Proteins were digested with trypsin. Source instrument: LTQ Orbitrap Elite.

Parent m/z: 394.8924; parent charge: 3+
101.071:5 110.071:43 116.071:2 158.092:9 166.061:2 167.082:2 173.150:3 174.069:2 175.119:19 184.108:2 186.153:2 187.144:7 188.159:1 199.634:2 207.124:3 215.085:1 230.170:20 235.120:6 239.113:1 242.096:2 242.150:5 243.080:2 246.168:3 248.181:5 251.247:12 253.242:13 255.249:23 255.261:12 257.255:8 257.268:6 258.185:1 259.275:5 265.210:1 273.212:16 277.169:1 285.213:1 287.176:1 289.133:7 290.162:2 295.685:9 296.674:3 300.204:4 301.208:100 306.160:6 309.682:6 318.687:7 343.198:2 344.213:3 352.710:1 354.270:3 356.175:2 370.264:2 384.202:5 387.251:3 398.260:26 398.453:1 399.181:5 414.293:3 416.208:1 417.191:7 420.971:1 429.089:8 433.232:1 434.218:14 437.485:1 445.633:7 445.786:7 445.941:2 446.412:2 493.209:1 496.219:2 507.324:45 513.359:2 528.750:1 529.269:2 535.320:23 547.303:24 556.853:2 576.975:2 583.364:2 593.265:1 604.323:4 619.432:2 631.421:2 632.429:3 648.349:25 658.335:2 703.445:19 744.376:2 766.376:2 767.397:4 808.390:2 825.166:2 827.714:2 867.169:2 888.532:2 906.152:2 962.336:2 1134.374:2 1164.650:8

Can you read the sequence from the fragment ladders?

With m/z 394.8924 and charge 3+, the precursor has a neutral mass of 1181.655 Da.

y-ion series, C-terminus onward, starting at 19.018 (water plus a proton):
y1 175.119: +156.101 = R
y2 306.160: +131.041 = M
y3 434.218: +128.058 = Q
y4 547.303: +113.085 = L/I
y5 648.349: +101.046 = T
Remaining mass between the last y ion and MH+: 534.31 = a gap, left open

Start at 1.007 (a proton) and follow the b series from the N-terminus:
b1 301.208: +300.201 = A with the terminal +229.16
b2 398.260: +97.052 = P
b3 535.320: +137.060 = H

Peptide match [TMT6plex]-APHTLQMR; calc. mass 1181.654 Da. Telling L from I takes more than these masses.

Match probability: 99%
What each peak is:
175.119 → y1
306.160 → y2
434.218 → y3
547.303 → y4
648.349 → y5
301.208 → b1
398.260 → b2
535.320 → b3
318.687 → b4 2+
158.092 → y1-NH3
289.133 → y2-NH3
416.208 → y3-H2O
417.191 → y3-NH3
767.397 → y6-H2O
384.202 → y6-H2O 2+
309.682 → b4-H2O 2+
273.212 → a1
370.264 → a2
507.324 → a3
207.124 → internal-PH-CO
235.120 → internal-PH
239.113 → internal-HT
242.150 → internal-LQ
343.198 → internal-TLQ
101.071 → immonium Q
110.071 → immonium H
230.170 → tag ion